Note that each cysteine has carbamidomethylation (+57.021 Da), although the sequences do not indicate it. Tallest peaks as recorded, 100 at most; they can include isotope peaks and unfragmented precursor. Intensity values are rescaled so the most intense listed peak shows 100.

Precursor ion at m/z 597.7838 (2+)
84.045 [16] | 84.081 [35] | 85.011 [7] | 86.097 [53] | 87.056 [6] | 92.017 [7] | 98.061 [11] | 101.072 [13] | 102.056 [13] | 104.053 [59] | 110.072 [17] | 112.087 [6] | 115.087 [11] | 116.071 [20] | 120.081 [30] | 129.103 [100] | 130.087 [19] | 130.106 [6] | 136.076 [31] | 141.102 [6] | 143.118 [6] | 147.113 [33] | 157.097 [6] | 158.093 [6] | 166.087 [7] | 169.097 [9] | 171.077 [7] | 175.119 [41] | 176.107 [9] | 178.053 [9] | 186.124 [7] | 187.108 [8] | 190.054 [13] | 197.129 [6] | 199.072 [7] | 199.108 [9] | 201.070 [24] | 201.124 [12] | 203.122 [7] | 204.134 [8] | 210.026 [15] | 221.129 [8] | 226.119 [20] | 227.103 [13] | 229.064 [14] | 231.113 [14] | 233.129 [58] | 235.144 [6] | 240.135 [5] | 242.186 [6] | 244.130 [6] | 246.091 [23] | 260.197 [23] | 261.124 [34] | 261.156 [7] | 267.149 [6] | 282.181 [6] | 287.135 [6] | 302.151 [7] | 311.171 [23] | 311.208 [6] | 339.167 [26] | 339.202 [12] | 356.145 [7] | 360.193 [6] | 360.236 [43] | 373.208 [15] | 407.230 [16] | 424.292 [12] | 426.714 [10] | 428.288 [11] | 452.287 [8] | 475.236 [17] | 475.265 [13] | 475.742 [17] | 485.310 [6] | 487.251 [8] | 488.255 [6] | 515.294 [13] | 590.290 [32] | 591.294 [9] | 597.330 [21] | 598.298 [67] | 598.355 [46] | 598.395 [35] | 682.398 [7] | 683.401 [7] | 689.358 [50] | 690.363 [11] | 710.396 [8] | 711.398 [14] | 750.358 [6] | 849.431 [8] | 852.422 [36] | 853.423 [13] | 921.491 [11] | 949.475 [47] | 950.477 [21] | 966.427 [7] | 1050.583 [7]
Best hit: MNPYVDDKGR (0.99)
PTMs: none; Cleavages seen: 7 of 9
Fragment assignments: 84.081 immonium K-NH3 | 87.056 immonium N | 104.053 immonium M | 112.087 immonium R-NH3 | 136.076 immonium Y | 158.093 y1-NH3 | 175.119 y1 | 229.064 b2-NH3 | 246.091 b2 | 287.135 y5-NH3²⁺ | 360.193 internal-PYV | 360.236 y3 | 426.714 y7²⁺ | 475.236 y8²⁺ | 475.265 y4 | 475.742 y8²⁺+i | 590.290 y5 | 591.294 y5+i | 689.358 y6 | 690.363 y6+i | 852.422 y7 | 853.423 y7+i | 949.475 y8 | 950.477 y8+i

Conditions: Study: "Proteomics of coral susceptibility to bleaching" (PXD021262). Experimental condition: organism: Montipora capitata; material: coral tissue and skeletal matrix. Proteins were proteolysed with trypsin. Measured on Q Exactive (HCD).